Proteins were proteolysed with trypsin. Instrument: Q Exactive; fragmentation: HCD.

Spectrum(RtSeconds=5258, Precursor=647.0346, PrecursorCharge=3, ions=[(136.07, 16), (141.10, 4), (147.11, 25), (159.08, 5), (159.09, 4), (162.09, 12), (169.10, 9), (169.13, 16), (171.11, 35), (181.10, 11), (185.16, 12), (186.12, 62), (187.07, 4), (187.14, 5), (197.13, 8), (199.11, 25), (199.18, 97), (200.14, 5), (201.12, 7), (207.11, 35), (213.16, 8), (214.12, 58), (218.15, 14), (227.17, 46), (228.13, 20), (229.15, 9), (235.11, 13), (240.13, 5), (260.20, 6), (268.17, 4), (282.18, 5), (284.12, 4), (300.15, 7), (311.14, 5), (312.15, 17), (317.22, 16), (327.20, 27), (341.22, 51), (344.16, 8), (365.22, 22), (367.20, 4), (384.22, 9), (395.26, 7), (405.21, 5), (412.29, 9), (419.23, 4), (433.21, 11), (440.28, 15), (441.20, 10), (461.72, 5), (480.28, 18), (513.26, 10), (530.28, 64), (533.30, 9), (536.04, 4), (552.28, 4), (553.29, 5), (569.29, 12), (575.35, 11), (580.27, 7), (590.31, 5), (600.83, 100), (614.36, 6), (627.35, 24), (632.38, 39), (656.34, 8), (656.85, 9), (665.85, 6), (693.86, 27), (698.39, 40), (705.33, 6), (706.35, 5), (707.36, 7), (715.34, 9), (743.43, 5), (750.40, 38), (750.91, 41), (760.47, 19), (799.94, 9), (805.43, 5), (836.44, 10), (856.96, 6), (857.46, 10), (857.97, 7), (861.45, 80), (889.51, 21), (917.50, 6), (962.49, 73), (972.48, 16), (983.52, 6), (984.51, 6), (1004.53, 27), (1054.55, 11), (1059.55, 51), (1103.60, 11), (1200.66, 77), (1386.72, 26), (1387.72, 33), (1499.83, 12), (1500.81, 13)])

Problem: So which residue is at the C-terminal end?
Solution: K, lysine.

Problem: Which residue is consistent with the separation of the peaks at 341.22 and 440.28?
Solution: It works out to 99.06, which fits valine (V) (residue mass 99.07).

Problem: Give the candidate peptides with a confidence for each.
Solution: IINVIGEPVDEKGPIFAK
Certainty: 0.99

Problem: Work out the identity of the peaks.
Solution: 147.11 -> y1, 199.18 -> a2, 200.14 -> y2-18, 201.12 -> y2-17, 218.15 -> y2, 227.17 -> b2, 268.17 -> internal GPI, 284.12 -> internal GEP, 300.15 -> internal IGE, 312.15 -> internal PVD, 327.20 -> internal INV, 341.22 -> b3, 365.22 -> y3, 384.22 -> internal NVIG, 412.29 -> a4, 440.28 -> b4, 441.20 -> internal EPVD, 569.29 -> internal PVDEK, 575.35 -> y5, 600.83 -> y11^2, 632.38 -> y6, 656.34 -> y12-18^2, 656.85 -> y12-18^2 iso1, 693.86 -> y13^2, 750.40 -> y14^2, 750.91 -> y14^2 iso1, 760.47 -> y7, 799.94 -> y15^2, 856.96 -> y16^2, 857.46 -> y16^2 iso1, 889.51 -> y8, 1004.53 -> y9, 1103.60 -> y10, 1200.66 -> y11, 1386.72 -> y13, 1387.72 -> y13 iso1

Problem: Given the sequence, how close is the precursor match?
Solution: Calculated m/z 647.0348 implies an error of -0.3 ppm.

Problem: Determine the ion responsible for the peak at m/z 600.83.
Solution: The peak at m/z 600.83 is the ion y11^2, which here means the last 11 residues (PVDEKGPIFAK), charge 2+.